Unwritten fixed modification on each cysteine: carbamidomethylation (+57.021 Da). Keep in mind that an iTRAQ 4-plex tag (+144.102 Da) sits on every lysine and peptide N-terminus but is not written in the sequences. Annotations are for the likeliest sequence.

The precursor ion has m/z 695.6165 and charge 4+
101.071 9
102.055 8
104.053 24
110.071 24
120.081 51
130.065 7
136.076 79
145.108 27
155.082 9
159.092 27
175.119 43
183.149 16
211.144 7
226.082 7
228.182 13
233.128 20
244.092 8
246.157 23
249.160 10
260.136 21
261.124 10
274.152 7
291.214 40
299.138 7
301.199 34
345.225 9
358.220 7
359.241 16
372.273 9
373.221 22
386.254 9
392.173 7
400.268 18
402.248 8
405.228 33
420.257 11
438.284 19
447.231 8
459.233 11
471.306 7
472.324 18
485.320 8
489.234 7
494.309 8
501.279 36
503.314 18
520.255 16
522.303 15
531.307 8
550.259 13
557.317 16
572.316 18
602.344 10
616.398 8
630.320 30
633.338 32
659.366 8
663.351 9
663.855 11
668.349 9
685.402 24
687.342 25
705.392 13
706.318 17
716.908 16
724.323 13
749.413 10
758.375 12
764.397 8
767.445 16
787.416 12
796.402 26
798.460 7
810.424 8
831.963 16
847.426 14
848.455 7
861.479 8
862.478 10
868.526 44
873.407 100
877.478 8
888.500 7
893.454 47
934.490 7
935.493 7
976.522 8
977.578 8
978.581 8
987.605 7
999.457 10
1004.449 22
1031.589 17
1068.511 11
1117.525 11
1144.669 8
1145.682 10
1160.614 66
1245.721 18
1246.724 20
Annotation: y1 +R at 175.119; y3 +MV at 405.228; y4 +D at 520.255; y5 +L at 633.338; y6 +Y at 796.402; y7 +P at 893.454; y7++ at 447.231; y10 +PGL at 1160.614; y11++ +K at 716.908; y13++ +MV at 831.963; y14++ +L at 888.500; b1 +D at 260.136; b2 +I at 373.221; b3 +Q at 501.279; b4 +E at 630.320; b5 +G at 687.342; b6 +A at 758.375; b7 +D at 873.407; b8 +M at 1004.449; b9 +L at 1117.525; b12++ +MVK at 810.424; b15-NH3++ at 935.493; a2 at 345.225; internal-PG at 155.082; internal-LP-CO at 183.149; internal-LP at 211.144; internal-PY-CO at 233.128; internal-GAD at 244.092; internal-PY at 261.124; internal-VK at 372.273; internal-PYLD at 489.234; internal-MVK at 503.314; internal-LMVK at 616.398; imm(Q) at 101.071; imm(E) at 102.055; imm(M) at 104.053; imm(Y) at 136.076; tag ion at 145.108
Peptide call: DIQEGADMLMVKPGLPYLDMVR (0.99)
PTMs: only the fixed ones | Calculated mass: 2778.4362 Da | Error: +0.2 ppm | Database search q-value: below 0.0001 | From protein: Delta-aminolevulinic acid dehydratase (Alad, P10518) | Position in protein: 241-262 | Precursor neutral mass: 2778.437 Da

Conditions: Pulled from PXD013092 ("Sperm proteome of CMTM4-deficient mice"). The sample material stems from Mus musculus. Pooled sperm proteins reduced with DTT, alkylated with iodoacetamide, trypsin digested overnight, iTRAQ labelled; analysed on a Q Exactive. Sample conditions: material: sperm; itraq mix: Cmtm4 knockout and wild type. Digest: trypsin. These spectra were measured on Q Exactive.